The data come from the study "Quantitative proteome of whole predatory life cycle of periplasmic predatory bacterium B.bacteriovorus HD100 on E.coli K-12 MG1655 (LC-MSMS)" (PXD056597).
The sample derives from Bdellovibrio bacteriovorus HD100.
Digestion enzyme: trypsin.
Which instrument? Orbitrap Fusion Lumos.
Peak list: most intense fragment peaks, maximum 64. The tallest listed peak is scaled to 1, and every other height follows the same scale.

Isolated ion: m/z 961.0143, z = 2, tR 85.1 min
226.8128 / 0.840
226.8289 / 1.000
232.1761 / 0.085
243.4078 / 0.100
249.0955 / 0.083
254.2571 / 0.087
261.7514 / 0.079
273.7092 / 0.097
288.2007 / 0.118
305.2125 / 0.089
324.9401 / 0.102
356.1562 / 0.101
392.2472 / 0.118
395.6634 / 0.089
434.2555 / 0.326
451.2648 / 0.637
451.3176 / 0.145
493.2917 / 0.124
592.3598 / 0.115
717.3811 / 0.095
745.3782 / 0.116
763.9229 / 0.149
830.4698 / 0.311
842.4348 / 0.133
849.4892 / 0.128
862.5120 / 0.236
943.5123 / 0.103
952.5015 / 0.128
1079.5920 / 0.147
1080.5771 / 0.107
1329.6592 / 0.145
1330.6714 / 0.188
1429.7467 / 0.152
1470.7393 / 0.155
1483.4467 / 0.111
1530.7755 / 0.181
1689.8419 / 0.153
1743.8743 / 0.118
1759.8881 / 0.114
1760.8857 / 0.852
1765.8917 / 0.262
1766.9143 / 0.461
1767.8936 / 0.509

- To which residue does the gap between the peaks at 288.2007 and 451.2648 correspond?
  That is a gap of 163.0641, so it matches tyrosine (Y) (residue mass 163.0633).

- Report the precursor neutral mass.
  (m/z − 1.00728) × 2 = 1920.014 Da.

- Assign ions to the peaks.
  y2 (288.2007) | y3 (451.2648) | y6 (842.4348) | y11 (1329.6592) | b1 (392.2472) | b2 (493.2917) | b3 (592.3598) | b6 (849.4892) | b8 (1079.5920) | b11 (1470.7393) | precursor-NH3 2+ (952.5015) | cleaved tag (305.2125) | y11 isotope (1330.6714)

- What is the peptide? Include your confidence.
  #1 [TMTpro]-STVGTVTEIYDYLR (confidence 99%)

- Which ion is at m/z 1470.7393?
  At m/z 1470.7393: b11, corresponding to the first 11 residues (STVGTVTEIYD), charge 1+.

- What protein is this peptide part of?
  UvrABC system protein A (uvrA, A0A162GB96), residues 101 to 114; number of other genes with the same peptide: 1.